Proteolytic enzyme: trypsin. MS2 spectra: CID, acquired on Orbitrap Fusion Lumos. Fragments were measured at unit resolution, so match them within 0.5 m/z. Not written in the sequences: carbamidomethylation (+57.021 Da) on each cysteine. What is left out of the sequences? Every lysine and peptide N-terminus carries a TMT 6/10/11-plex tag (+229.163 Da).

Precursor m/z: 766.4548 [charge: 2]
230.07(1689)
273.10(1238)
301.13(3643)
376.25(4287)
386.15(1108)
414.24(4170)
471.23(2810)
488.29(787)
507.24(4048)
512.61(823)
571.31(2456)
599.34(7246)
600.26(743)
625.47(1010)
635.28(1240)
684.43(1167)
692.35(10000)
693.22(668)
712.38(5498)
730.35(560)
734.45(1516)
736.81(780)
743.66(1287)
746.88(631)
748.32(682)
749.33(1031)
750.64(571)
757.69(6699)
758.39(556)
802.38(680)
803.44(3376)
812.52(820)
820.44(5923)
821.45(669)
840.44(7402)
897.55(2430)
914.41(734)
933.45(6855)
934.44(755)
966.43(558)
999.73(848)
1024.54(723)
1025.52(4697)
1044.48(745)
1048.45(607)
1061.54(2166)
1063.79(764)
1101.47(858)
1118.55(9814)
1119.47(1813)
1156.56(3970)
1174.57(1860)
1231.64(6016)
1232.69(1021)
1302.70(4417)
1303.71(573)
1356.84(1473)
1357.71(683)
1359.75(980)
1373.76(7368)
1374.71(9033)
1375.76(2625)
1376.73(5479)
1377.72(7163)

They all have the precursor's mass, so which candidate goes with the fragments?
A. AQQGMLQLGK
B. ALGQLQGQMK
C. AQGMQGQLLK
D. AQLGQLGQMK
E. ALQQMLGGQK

B = ALGQLQGQMK.

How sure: secure, 99%
Peak annotations:
m/z 376.25: y1
m/z 507.24: y2
m/z 635.28: y3
m/z 692.35: y4
m/z 820.44: y5
m/z 933.45: y6
m/z 1061.54: y7
m/z 1118.55: y8
m/z 1231.64: y9
m/z 301.13: b1
m/z 414.24: b2
m/z 471.23: b3
m/z 599.34: b4
m/z 712.38: b5
m/z 840.44: b6
m/z 897.55: b7
m/z 1025.52: b8
m/z 1156.56: b9
m/z 802.38: y5-H2O
m/z 1044.48: y7-NH3
m/z 1101.47: y8-NH3
m/z 273.10: a1
m/z 386.15: a2
m/z 571.31: a4
m/z 684.43: a5
m/z 757.69: parent-H2O^2
m/z 600.26: b4+i
m/z 693.22: y4+i
m/z 821.45: y5+i
m/z 934.44: y6+i
m/z 1119.47: y8+i
m/z 1232.69: y9+i